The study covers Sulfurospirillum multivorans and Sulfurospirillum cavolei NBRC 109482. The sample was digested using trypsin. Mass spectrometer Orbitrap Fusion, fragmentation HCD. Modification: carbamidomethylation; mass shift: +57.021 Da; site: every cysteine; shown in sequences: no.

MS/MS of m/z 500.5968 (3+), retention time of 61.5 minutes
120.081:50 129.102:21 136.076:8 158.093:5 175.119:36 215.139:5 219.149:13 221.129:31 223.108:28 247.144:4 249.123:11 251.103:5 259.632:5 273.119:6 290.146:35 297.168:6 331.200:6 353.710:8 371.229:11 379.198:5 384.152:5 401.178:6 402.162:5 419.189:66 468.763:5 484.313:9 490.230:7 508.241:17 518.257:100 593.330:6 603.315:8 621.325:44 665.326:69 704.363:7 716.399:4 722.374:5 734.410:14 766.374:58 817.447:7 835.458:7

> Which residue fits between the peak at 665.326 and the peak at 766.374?
A gap of 101.048 fits threonine (T), residue mass 101.048.

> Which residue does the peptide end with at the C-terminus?
Residue: arginine (R).

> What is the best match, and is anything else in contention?
SYKELITFVEDR
Certainty: 0.99

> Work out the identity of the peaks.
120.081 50 imm. F
129.102 21 n/a
136.076 8 imm. Y
158.093 5 y1-NH3
175.119 36 y1
215.139 5 int IT
219.149 13 int FV-CO
221.129 31 int TF-CO
223.108 28 a2
247.144 4 int FV
249.123 11 int TF
251.103 5 b2
259.632 5 y4++
273.119 6 y2-NH3
290.146 35 y2
297.168 6 n/a
331.200 6 n/a
353.710 8 n/a
371.229 11 int KEL
379.198 5 b3
384.152 5 n/a
401.178 6 y3-H2O
402.162 5 y3-NH3
419.189 66 y3
468.763 5 n/a
484.313 9 int KELI
490.230 7 b4-H2O
508.241 17 b4
518.257 100 y4
593.330 6 a5
603.315 8 b5-H2O
621.325 44 b5
665.326 69 y5
704.363 7 n/a
716.399 4 b6-H2O
722.374 5 n/a
734.410 14 b6
766.374 58 y6
817.447 7 b7-H2O
835.458 7 b7

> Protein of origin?
dTDP-glucose 4,6-dehydratase (rfbB2, A0AA86AP28, Sulfurospirillum multivorans), residues 282 to 293.

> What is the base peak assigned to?
m/z 518.257 is due to y4, that is, the last 4 residues (VEDR), charge 1+.

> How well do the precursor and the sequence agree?
The m/z calculates to 500.5962, so the error is +1.2 ppm.